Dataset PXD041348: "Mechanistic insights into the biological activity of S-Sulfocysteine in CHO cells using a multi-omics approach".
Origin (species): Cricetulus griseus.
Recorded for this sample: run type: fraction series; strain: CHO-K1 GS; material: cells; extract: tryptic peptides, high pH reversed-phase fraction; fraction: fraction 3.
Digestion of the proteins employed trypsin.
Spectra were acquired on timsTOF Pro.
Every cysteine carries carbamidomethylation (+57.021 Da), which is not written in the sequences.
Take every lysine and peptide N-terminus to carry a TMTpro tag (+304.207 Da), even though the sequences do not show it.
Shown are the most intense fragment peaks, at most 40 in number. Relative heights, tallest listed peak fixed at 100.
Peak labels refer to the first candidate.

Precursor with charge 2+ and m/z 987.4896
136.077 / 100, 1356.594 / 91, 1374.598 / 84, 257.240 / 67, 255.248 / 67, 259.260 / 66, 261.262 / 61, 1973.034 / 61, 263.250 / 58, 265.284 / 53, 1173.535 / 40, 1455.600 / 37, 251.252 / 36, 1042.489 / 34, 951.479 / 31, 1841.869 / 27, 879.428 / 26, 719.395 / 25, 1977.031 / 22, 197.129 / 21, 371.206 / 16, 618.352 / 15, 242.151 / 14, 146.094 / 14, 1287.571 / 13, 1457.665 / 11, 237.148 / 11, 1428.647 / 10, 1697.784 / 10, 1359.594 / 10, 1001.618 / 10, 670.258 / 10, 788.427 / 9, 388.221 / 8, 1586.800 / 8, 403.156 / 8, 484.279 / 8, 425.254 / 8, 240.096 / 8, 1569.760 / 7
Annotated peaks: 136.077 = Imm-Y, 242.151 = y2-H2O, 388.221 = y3, 484.279 = y4-NH3, 618.352 = b4, 719.395 = b5, 879.428 = b6, 1042.489 = b7, 1173.535 = b8, 1287.571 = b9, 1356.594 = b10-H2O, 1374.598 = b10, 1697.784 = b13-NH3
Rank 1: NAGATCYMNSVIQQL
Estimated probability: 99%
Calculated mass: 1972.9671 Da | Error: -1.3 ppm | Share of listed intensity explained: 39% | Backbone bonds with an ion: 8 of 14